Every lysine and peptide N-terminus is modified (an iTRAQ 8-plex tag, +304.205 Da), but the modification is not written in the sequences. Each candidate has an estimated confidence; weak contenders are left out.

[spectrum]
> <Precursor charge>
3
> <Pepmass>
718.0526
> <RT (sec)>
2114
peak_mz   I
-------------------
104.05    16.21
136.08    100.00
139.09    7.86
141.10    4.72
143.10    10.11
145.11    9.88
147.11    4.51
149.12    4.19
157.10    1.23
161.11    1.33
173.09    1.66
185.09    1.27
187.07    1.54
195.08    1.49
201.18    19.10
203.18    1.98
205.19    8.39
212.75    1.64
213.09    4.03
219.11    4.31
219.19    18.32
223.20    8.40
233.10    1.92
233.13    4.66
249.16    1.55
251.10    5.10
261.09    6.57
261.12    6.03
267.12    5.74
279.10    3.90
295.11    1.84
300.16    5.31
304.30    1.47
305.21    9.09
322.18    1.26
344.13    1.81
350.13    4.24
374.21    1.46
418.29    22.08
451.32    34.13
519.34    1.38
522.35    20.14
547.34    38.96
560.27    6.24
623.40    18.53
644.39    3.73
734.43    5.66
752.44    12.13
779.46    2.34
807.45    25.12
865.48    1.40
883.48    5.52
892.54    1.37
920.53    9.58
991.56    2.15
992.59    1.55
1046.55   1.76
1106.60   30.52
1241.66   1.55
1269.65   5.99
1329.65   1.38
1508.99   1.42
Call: IEPYIADYMETAK
Probability correct: 0.99
Chemical formula: C84[13C]14H154N20[15N]2O29S
Calculated mass: 2151.1383 Da
Precursor mass error: -1.1 ppm
Protein's organism: Acanthochromis polyacanthus
Neutral mass: 2151.136 Da
Order not fixed by the main ion series: none
Peak labels:
- y(1), 451.32
- y(2), 522.35
- y(3), 623.40
- y(4), 752.44
- y(5), 883.48
- y(6), 1046.55
- b(1), 418.29
- b(2), 547.34
- b(3), 644.39
- b(4), 807.45
- b(5), 920.53
- b(6), 991.56
- b(7), 1106.60
- b(8), 1269.65
- y(4)-H2O, 734.43
- y(5)-H2O, 865.48
- a(2), 519.34
- a(4), 779.46
- a(5), 892.54
- int(TA), 173.09
- int(AD), 187.07
- int(ME-CO), 233.10
- int(PY-CO), 233.13
- int(DY-CO), 251.10
- int(ME), 261.09
- int(PY), 261.12
- int(YM-CO), 267.12
- int(DY), 279.10
- int(YM), 295.11
- int(IAD), 300.16
- int(ADY), 350.13
- int(PYI), 374.21
- int(PYIAD), 560.27
- imm(M), 104.05
- imm(Y), 136.08
- cleaved tag, 305.21

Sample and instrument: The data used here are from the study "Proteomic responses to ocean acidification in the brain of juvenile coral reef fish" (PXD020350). Sampled organism(s): Acanthochromis polyacanthus. Sample details: material: whole brain; time: juvenile, 5 weeks old; extract: protein, tryptic peptides, SCX fractionated; mixed channels: control and elevated CO2 (short-term, long-term, inter-generational) for sensitive and tolerant parental phenotypes. Peptides were produced with trypsin as the protease. Spectra from Q Exactive HF.